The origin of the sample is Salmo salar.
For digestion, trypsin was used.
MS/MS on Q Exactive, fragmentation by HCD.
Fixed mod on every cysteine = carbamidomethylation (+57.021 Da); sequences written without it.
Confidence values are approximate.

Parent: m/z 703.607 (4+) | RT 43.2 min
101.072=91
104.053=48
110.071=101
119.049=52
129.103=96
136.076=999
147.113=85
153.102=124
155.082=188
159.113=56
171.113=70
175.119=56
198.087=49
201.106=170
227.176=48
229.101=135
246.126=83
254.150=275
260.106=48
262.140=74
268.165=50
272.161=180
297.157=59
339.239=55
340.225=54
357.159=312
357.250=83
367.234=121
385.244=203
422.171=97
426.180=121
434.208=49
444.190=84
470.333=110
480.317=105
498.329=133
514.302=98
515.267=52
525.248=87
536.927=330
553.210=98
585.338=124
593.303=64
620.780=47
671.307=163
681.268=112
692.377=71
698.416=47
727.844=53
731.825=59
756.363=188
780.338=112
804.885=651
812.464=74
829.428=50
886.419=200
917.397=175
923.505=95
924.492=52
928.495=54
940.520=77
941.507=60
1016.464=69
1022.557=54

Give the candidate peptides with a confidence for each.
IGTLLPMQSVYPGITSHVHVQMCDK
Confidence: confident, 99%

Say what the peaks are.
147.113,y1
262.140,y2
422.171,y3
553.210,y4
681.268,y5
780.338,y6
917.397,y7
1016.464,y8
620.780,y10²⁺
671.307,y11²⁺
727.844,y12²⁺
756.363,y13²⁺
804.885,y14²⁺
536.927,y14³⁺
886.419,y15²⁺
171.113,b2
272.161,b3
385.244,b4
498.329,b5
941.507,b9
129.103,y1-H2O
153.102,b2-H2O
254.150,b3-H2O
367.234,b4-H2O
480.317,b5-H2O
923.505,b9-H2O
924.492,b9-NH3
357.250,a4
470.333,a5
155.082,PG internal
201.106,PM-CO internal
227.176,LL internal
229.101,PM internal
260.106,MQ internal
268.165,PGI internal
357.159,PMQ internal
444.190,PMQS internal
593.303,PGITSH internal
101.072,immonium Q
104.053,immonium M
110.071,immonium H
136.076,immonium Y

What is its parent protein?
Leukocyte cell-derived chemotaxin-2 isoform X1 (LOC106604583, A0A1S3RSY3), residues 168 to 192.

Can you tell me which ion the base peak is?
Assignment for m/z 136.076: immonium Y, i.e. the immonium ion of tyrosine.

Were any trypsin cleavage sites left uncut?
Zero.

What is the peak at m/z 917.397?
The m/z 917.397 peak is y7, meaning the last 7 residues (HVQMCDK), charge 1+.